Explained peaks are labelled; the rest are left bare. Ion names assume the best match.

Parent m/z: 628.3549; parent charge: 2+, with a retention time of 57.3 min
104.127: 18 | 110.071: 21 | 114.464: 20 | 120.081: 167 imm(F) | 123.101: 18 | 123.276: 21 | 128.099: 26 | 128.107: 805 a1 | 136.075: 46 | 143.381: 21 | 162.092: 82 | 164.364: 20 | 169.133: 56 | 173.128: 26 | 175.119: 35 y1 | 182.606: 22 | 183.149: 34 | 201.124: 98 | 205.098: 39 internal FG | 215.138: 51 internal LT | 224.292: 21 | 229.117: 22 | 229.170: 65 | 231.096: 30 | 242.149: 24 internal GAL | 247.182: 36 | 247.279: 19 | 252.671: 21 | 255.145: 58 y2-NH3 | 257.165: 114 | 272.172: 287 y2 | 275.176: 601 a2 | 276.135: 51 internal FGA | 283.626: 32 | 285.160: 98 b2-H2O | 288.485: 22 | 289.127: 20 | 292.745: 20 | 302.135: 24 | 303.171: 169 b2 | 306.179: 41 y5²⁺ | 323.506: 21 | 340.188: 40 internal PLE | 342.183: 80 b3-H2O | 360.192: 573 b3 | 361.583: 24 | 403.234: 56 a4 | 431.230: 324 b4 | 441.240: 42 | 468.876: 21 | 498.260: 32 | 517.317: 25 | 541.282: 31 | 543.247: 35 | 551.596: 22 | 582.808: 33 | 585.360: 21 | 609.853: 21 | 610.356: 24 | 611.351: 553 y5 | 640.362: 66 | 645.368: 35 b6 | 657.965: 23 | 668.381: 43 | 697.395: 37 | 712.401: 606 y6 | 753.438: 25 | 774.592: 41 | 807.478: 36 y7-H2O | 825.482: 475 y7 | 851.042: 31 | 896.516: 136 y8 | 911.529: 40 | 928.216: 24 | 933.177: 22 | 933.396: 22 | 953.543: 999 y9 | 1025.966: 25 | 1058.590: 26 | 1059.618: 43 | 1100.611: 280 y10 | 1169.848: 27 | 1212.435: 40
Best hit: [Acetyl]-LFGALTPLEPR
Reliability: high, 99%
PTMs: acetylation on the N-terminus
Calculated monoisotopic mass: 1254.6972 Da
Error: -1.6 ppm
Protein's organism: Homo sapiens
Measured neutral mass: 1254.695 Da
Order not shown by the fragments: P7-E9

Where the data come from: Biological source: Homo sapiens. The protease used was trypsin. The fragments were produced by HCD.